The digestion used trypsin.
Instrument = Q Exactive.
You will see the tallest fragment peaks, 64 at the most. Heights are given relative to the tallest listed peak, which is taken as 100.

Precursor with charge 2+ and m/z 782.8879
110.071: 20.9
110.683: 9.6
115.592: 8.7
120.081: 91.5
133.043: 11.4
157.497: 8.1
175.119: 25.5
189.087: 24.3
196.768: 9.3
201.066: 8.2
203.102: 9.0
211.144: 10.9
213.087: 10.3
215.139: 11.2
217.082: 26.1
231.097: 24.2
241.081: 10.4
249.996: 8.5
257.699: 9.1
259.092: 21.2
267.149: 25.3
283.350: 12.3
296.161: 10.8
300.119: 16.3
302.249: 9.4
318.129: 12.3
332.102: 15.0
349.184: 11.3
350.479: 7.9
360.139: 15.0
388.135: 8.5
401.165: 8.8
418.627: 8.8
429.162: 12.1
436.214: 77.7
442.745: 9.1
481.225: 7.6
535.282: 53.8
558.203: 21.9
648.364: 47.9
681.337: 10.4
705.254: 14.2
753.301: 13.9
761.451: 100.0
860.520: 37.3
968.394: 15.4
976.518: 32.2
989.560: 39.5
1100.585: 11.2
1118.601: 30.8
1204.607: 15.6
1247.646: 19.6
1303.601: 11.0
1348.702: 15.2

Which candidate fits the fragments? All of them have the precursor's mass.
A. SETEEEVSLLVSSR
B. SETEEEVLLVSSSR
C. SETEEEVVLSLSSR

Pick B, SETEEEVLLVSSSR.

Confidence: 0.99
Peak labels: 175.119 = y1 | 349.184 = y3 | 436.214 = y4 | 535.282 = y5 | 648.364 = y6 | 761.451 = y7 | 860.520 = y8 | 989.560 = y9 | 1118.601 = y10 | 1247.646 = y11 | 1348.702 = y12 | 217.082 = b2 | 318.129 = b3 | 705.254 = b6 | 1100.585 = y10-H2O | 300.119 = b3-H2O | 429.162 = b4-H2O | 558.203 = b5-H2O | 189.087 = a2 | 203.102 = internal ET-CO | 213.087 = internal ET-H2O | 231.097 = internal ET | 241.081 = internal EE-H2O | 259.092 = internal EE | 360.139 = internal ETE | 388.135 = internal EEE